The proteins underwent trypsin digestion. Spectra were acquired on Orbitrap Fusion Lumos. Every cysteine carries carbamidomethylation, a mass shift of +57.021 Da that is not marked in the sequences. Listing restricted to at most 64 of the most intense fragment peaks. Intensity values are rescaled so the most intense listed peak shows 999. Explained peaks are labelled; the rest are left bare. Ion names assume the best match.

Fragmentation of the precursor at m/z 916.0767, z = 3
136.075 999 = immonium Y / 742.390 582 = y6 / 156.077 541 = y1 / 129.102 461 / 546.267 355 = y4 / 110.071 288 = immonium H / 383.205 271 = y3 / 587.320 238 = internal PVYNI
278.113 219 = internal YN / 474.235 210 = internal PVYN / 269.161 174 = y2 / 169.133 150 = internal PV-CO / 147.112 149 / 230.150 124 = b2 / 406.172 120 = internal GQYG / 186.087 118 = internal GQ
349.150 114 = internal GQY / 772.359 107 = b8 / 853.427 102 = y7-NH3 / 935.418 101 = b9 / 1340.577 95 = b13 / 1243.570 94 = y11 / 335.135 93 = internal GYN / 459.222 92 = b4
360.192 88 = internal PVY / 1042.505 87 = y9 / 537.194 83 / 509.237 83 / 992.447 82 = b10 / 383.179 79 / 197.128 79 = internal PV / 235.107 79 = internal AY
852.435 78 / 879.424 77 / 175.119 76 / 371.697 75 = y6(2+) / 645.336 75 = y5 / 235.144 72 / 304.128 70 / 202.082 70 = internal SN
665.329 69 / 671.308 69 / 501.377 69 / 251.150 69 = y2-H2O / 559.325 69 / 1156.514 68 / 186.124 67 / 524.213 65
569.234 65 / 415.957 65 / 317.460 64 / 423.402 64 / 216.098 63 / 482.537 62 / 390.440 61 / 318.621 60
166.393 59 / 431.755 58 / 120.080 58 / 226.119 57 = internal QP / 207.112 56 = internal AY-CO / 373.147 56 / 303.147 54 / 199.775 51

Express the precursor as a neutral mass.
The calculation (m/z − 1.00728) × 3 returns 2745.208 Da.

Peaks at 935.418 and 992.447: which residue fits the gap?
gap=57.029; residue=glycine (G); residue mass=57.021

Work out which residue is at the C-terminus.
Histidine, H.

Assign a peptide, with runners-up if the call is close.
TKNDGAGQYGYNAYSNGDQPVYNIH
Estimated probability: 0.99

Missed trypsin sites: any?
Yes; the enzyme missed 1, after K2.

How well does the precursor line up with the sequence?
By calculation the m/z is 916.0758, which means an error of +1.0 ppm.

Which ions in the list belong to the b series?
b2, b4, b8, b9, b10 and b13.